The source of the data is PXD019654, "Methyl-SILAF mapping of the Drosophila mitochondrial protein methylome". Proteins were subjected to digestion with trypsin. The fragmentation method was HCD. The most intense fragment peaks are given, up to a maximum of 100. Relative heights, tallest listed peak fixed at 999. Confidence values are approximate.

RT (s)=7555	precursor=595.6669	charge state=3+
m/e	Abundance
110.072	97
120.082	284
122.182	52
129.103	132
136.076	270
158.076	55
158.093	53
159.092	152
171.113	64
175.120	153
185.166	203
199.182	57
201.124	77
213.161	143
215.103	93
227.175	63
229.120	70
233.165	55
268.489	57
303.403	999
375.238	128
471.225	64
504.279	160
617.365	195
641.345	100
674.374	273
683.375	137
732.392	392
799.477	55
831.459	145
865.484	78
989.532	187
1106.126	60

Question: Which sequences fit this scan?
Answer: VLIGGQDISAVDLESLR (0.99)

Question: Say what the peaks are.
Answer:
175.120,y1
375.238,y3
504.279,y4
617.365,y5
732.392,y6
831.459,y7
989.532,y9
213.161,b2
683.375,b7
158.093,y1-NH3
865.484,b9-H2O
185.166,a2

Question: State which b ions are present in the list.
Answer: b2 and b7.

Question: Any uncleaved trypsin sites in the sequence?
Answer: Missed cleavages: none.